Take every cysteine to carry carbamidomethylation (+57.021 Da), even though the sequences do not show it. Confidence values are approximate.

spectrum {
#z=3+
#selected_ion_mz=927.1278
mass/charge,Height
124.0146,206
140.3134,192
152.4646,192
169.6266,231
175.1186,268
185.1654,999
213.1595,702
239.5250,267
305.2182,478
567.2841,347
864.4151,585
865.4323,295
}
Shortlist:
  IVAFQQETGHLYNLEATPAEGATYR, possible
Observed mass: 2778.362 Da
Peak annotations: 175.1186 (y1) | 567.2841 (y5) | 864.4151 (y8) | 213.1595 (b2) | 185.1654 (a2)

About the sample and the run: Organism: Cupriavidus necator H16. The sample: strain: Re2058/pCB113 (derived from H16); material: promoter pull-down eluate from crude protein extract; medium: mineral salts medium with canola oil and urea; treatment: promoter DNA pull-down. Protein digestion was performed with trypsin. The data come from Q Exactive HF. Note that fragments of known charge are reported as if singly charged.